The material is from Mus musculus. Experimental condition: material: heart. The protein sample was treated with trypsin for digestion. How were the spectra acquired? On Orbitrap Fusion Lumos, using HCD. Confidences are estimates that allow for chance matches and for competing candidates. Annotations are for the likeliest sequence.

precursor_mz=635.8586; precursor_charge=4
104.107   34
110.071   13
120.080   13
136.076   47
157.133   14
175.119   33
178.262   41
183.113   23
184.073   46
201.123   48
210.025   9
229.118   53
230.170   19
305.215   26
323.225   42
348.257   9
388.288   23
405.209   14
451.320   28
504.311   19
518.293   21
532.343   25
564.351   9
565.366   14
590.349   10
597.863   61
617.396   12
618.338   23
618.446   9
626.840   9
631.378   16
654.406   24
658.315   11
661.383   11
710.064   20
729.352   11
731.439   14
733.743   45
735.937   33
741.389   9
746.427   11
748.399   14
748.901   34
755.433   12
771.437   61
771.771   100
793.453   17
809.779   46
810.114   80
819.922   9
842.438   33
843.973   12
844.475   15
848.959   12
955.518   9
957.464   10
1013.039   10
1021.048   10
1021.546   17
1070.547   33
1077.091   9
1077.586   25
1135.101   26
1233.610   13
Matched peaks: 771.771: y17^3+ 13C; 810.114: y18^3+ 13C; 597.863: y7^2+; 771.437: y17^3+; 229.118: b2; 201.123: a2; 136.076: Y immonium; 809.779: y18^3+; 733.743: y16^3+; 175.119: y1; 1070.547: b10; 735.937: y9^2+; 305.215: tag ion; 532.343: y6^2+; 654.406: y8^2+; 518.293: y4; 710.064: y15^3+; 793.453: y10^2+; 631.378: y5; 844.475: y11^2+ 13C; 405.209: y3; 1233.610: b11; 843.973: y11^2+; 746.427: b17^3+; 955.518: b9; 564.351: internal MK(+304.21); 741.389: b7
Best hit: LDLAGRDLTDYLMK(+304.21)ILTER
How sure: 0.99
Alternatives: none
Calculated mass: 2539.4004 Da | Error: +1.9 ppm | Bond coverage: 16 of 18 | Neutral mass: 2539.405 Da | Order not fixed by the main ion series: G5-D7